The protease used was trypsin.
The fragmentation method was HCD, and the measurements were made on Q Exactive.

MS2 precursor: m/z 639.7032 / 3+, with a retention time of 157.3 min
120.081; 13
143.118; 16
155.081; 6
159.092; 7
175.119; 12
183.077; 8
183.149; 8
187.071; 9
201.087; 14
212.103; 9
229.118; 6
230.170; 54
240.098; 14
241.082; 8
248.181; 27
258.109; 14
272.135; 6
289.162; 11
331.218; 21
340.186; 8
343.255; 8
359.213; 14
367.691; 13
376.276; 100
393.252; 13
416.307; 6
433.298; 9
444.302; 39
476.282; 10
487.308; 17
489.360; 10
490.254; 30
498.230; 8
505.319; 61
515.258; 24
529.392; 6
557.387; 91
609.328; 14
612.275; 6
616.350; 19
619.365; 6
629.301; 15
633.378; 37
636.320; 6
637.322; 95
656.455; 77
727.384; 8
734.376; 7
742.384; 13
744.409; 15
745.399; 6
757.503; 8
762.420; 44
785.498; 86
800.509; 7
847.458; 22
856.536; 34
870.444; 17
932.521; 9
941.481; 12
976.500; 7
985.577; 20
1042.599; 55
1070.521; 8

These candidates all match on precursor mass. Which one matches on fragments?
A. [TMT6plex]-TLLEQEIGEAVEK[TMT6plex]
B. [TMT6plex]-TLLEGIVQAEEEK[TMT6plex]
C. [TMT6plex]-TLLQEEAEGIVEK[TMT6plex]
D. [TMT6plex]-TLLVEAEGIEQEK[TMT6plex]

Option D, [TMT6plex]-TLLVEAEGIEQEK[TMT6plex]. Series b and y, matched ions: 6 for A, 7 for B, 5 for C and 13 for D.

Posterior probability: 99%
Annotated peaks: internal EA-18 = 183.077; internal EG = 187.071; internal EA = 201.087; internal VE = 229.118; whole tag = 230.170; internal EQ-18 = 240.098; internal EQ = 258.109; b(1) = 331.218; y(1) = 376.276; a(2) = 416.307; b(2) = 444.302; y(2)-18 = 487.308; y(2) = 505.319; a(3) = 529.392; b(3) = 557.387; y(3)-17 = 616.350; y(3) = 633.378; b(4) = 656.455; y(4)-18 = 744.409; y(4)-17 = 745.399; a(5) = 757.503; y(4) = 762.420; b(5) = 785.498; b(6) = 856.536; y(6) = 932.521; b(7) = 985.577; b(8) = 1042.599